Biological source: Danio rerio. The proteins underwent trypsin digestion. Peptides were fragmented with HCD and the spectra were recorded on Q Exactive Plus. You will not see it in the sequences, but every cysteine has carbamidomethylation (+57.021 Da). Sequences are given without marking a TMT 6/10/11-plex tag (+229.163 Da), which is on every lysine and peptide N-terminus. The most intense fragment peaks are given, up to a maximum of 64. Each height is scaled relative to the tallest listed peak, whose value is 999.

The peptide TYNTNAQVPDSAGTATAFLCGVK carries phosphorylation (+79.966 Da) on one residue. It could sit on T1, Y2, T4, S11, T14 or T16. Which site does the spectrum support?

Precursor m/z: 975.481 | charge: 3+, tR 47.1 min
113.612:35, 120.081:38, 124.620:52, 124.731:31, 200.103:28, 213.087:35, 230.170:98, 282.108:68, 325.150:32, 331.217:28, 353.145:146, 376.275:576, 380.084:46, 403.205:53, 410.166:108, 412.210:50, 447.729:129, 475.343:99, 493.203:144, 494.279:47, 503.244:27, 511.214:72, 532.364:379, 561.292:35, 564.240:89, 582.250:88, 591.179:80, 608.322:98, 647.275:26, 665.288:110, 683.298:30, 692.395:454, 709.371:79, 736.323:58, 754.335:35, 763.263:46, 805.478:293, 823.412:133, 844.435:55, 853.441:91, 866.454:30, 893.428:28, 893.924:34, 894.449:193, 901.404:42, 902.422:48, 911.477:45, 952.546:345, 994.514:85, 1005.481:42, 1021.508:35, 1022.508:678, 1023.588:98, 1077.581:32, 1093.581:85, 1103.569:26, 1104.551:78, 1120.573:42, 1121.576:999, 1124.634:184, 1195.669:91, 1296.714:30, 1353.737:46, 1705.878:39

y10 at 1296.714 and y11 at 1353.737 can be matched with the modification on S11, but not with it on T14. Supporting ion data: y8 at 1124.634, y9 at 1195.669 and y11 at 1353.737. Fit: S11, not T16. Judged by b6 at 894.449, b7 at 1022.508 and b8 at 1121.576, the fit is to S11 and not to T4. The site of modification is S11; the peptide is TYNTNAQVPDS[Phospho]AGTATAFLCGVK.

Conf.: high
Peaks accounted for: y1 (376.275) | y2 (475.343) | y3 (532.364) | y4 (692.395) | y5 (805.478) | y6 (952.546) | y7 (1023.588) | y8 (1124.634) | y9 (1195.669) | y10 (1296.714) | y11 (1353.737) | y15^2 (902.422) | b1 (331.217) | b2 (494.279) | b3 (608.322) | b4 (709.371) | b5 (823.412) | b6 (894.449) | b7 (1022.508) | b8 (1121.576) | y15-H3PO4 (1705.878) | y15-H3PO4^2 (853.441) | y15-H2O^2 (893.428) | y15-NH3^2 (893.924) | b7-NH3 (1005.481) | b8-H2O (1103.569) | b8-NH3 (1104.551) | a6 (866.454) | a7 (994.514) | a8 (1093.581) | internal AQ (200.103) | internal PD (213.087) | internal PDS[Phospho] (380.084) | internal YNTN (493.203) | Imm-F (120.081) | cleaved tag (230.170)